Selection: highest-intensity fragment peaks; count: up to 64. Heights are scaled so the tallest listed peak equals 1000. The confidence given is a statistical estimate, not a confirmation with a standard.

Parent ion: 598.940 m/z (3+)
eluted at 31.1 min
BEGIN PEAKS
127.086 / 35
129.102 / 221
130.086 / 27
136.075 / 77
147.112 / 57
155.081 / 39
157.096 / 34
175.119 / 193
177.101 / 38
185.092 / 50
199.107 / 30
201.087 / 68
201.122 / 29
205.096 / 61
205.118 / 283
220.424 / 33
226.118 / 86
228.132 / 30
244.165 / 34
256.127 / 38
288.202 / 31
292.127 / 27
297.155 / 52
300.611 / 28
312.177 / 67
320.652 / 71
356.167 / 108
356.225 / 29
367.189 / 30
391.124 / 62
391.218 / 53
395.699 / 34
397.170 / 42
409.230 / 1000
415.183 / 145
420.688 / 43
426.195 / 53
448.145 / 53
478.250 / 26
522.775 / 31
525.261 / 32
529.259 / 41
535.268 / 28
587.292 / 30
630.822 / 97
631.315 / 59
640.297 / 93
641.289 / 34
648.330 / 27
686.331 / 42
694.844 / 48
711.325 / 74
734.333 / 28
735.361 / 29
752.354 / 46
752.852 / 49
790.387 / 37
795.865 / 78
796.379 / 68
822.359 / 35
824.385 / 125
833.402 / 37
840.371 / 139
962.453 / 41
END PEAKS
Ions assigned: none
Candidate peptides: unidentified
Measured neutral mass: 1793.798 Da

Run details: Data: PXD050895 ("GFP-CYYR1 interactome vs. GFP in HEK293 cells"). The sample material stems from Homo sapiens. Sample details: strain: HEK293; material: cell lysate; extract: GFP-Trap affinity pull-down. Proteolytic enzyme: trypsin. Run on Q Exactive HF-X, fragmented with HCD.